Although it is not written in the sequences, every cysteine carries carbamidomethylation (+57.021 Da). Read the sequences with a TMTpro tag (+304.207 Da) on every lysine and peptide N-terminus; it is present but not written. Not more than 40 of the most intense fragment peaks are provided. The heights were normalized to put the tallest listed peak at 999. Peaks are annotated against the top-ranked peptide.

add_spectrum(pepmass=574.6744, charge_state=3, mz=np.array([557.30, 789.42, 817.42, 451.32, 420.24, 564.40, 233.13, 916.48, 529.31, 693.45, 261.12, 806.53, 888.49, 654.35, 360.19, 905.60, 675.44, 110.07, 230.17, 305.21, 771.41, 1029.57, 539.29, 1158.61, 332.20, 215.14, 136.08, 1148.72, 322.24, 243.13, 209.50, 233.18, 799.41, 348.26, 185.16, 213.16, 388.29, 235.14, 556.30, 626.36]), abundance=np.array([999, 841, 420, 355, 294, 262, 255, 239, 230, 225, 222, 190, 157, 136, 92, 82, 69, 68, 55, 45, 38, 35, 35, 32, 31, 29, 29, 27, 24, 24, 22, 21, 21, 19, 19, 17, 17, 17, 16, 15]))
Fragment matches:
110.07  H immonium
136.08  Y immonium
185.16  VI-CO internal
213.16  VI internal
215.14  IE-CO internal
233.13  PY-CO internal
243.13  IE internal
261.12  PY internal
305.21  tag ion
360.19  PYV internal
420.24  b1
451.32  y1
529.31  a2
539.29  b2-H2O
557.30  b2
564.40  y2
626.36  a3
654.35  b3
675.44  y3-H2O
693.45  y3
789.42  a4
799.41  b4-H2O
806.53  y4
817.42  b4
888.49  a5
905.60  y5
916.48  b5
1029.57  b6
1158.61  b7
Putative peptide: DHPYVIEIK, probability 0.99
Chemical formula: C68[13C]14H130N14[15N]4O21
Precursor error: +0.3 ppm
Matched intensity: 95%
Bonds covered: 8 of 8
From protein: N-lysine methyltransferase SMYD2 (SMYD2, A0A9F2R8V8)
Protein's organism: Python bivittatus
Precursor neutral mass: 1721.001 Da

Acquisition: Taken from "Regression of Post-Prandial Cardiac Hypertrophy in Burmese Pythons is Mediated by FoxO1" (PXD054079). The sample was obtained from Python bivittatus. Cleavage enzyme: trypsin. Tandem mass spectra were obtained on Q Exactive HF-X. The software merged each recognised isotope cluster into one peak at charge 1.